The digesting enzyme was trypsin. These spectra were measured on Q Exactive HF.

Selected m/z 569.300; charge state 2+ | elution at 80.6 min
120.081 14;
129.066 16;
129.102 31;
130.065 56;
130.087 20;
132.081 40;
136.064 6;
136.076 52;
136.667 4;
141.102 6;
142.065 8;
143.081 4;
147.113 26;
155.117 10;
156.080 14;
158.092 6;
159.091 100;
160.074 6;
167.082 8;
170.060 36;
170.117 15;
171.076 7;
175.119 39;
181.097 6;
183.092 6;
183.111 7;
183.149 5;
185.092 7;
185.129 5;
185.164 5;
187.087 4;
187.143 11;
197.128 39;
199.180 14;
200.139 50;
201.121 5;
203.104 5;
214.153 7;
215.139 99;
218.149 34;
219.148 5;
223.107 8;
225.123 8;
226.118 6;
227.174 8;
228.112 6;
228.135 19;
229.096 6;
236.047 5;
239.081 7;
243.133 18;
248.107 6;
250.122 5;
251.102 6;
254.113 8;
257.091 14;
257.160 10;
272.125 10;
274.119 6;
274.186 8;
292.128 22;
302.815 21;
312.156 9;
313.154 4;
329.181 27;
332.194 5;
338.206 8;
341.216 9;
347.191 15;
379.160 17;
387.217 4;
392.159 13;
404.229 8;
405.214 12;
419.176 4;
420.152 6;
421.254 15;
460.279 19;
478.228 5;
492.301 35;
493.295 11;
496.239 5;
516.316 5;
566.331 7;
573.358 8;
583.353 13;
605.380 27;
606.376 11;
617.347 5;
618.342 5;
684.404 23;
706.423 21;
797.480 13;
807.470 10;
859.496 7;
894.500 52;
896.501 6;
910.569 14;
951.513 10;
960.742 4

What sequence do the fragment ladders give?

The precursor ion at m/z 569.300 carries charge 2+, so its neutral mass is 1136.585 Da.

y series, reading in from the C-terminus, initial value water plus a proton (19.018):
y1 147.113: +128.095 = K
y2 218.149: +71.036 = A
y3 347.191: +129.042 = E
y4 460.279: +113.088 = L/I
y5 573.358: +113.079 = L/I
y(n) 951.513: +378.155 = residues not identified by this step
Remaining mass between the last y ion and MH+: 186.08 = W

The steps fix W{378.155}LLEAK, where a mass stands for residues that they leave open. I and L are not distinguished.

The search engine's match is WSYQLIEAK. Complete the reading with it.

378.155: SYQ, 378.154 by calculation
Calculated mass 1136.587 Da; observed 1136.585 Da.

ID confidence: very strong, 99%
Fragment annotation: 159.09 [immonium W], 136.08 [immonium Y], 200.14 [y2-H2O], 218.15 [y2], 129.10 [y1-H2O], 329.18 [y3-H2O], 147.11 [y1], 130.09 [y1-NH3], 460.28 [y4], 379.16 [internal-SYQ], 347.19 [y3], 405.21 [internal-YQL], 951.51 [y8], 573.36 [y5], 274.12 [b2], 201.12 [y2-NH3], 419.18 [b3-H2O]
Further peaks fit a co-eluting peptide: EISTTIAFVR (2+), giving 175.12 [y1], 243.13 [b2], 274.19 [y2], 421.25 [y3], 605.38 [y5], 706.42 [y6], 807.47 [y7], 894.50 [y8]